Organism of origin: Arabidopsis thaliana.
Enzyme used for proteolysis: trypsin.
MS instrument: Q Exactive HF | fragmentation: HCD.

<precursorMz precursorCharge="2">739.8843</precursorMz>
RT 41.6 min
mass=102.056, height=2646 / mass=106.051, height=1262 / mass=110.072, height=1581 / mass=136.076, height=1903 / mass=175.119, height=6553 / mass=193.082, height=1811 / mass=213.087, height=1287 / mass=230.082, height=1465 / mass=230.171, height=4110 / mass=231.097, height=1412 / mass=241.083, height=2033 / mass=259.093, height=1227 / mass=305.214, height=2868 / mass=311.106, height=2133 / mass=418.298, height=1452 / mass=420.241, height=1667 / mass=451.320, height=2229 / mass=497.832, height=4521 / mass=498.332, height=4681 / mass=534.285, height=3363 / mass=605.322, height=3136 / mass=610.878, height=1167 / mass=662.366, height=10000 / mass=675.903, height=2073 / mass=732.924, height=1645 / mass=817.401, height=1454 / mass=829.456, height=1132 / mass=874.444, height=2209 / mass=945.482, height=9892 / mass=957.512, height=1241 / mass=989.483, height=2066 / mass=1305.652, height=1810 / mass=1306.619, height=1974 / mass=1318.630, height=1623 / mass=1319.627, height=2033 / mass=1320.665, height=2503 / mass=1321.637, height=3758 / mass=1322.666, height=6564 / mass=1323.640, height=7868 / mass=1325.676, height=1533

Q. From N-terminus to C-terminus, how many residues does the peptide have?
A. Residue count: 11.

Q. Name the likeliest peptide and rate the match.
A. [+304.2071]-NDAPDTAIAMR
Confidence: 0.99
Alternatives: none

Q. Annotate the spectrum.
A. 662.366 is y6 | 945.482 is y9 | 175.119 is y1 | 534.285 is b2 | 605.322 is b3 | 305.214 is cleaved tag | 874.444 is y8 | 989.483 is b7 | 817.401 is b5